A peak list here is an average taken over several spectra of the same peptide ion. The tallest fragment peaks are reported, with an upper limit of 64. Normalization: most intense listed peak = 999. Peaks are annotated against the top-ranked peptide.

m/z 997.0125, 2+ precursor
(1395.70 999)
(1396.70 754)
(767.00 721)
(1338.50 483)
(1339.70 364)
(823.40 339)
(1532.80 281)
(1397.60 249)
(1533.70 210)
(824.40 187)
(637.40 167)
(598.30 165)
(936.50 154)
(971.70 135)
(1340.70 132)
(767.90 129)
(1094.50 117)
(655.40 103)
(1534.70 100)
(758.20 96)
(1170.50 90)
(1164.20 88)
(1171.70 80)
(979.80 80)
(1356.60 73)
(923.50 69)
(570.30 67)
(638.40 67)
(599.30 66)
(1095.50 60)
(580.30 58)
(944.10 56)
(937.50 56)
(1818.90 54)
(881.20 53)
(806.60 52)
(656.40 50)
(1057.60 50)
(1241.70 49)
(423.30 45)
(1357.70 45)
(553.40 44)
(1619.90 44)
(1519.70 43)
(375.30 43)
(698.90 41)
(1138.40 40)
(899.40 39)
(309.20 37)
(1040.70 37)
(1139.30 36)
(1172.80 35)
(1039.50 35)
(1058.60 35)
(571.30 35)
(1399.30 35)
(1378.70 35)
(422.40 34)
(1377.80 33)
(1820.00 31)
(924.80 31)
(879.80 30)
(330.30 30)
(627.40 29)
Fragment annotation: 375.30 = y3, 823.40 = y7, 936.50 = y8, 1094.50 = y10, 1241.70 = y11, 1338.50 = y12, 1395.70 = y13, 1532.80 = y14, 767.00 = y14^2, 923.50 = y17^2, 598.30 = b5, 655.40 = b6, 899.40 = b8, 1057.60 = b10, 1170.50 = b11, 1356.60 = b13, 1519.70 = b14, 1818.90 = b17, 1377.80 = y13-H2O, 1378.70 = y13-NH3, 330.30 = b3-H2O, 580.30 = b5-H2O, 1039.50 = b10-H2O, 570.30 = a5, 627.40 = a6, 637.40 = b6-H2O or y5, 599.30 = b5+i, 656.40 = b6+i, 824.40 = y7+i, 937.50 = y8+i, 1058.60 = b10+i, 1095.50 = y10+i, 1171.70 = b11+i, 1339.70 = y12+i, 1357.70 = b13+i, 1396.70 = y13+i, 1533.70 = y14+i, 1820.00 = b17+i
Rank 1: FSIIHGPFSALGEYVAER
Posterior probability: 99%
Mods: none; Elemental formula: C93H137N23O26; Calculated monoisotopic mass: 1992.0105 Da; Bonds covered: 12 of 17; Protein match: Ribosomal RNA small subunit methyltransferase H (rsmH, P60390); Taxon: Escherichia coli; Residues whose order the peaks leave open: S2-I4, S9-A10, G12-E13, A16-E17

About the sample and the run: Species of origin: Escherichia coli. Tandem mass spectra were obtained by CID. MS2 resolution: low (0.5 m/z tolerance).